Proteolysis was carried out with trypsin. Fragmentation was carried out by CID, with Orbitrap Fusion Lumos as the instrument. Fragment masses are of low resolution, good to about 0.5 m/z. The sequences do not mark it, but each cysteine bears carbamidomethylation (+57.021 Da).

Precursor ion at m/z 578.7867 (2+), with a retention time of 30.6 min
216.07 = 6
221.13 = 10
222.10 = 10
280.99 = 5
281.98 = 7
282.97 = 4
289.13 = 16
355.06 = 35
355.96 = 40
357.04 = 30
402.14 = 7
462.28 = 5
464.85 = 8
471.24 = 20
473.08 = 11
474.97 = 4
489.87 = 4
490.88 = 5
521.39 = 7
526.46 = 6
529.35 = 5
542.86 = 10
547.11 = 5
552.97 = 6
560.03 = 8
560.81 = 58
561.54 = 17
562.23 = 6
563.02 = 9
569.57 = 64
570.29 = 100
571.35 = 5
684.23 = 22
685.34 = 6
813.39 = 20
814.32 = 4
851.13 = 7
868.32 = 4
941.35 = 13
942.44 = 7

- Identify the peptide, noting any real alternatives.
  NTQENPAINR
Conf.: 99%

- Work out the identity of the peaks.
  570.29 → y5
569.57 → precursor-18(2+)
684.23 → b6 or y6
813.39 → y7
471.24 → y8(2+)
289.13 → y2
941.35 → y8
473.08 → b4 or y4
402.14 → y3
942.44 → y8 M+1
216.07 → b2
571.35 → y5 M+1
868.32 → b8
814.32 → y7 M+1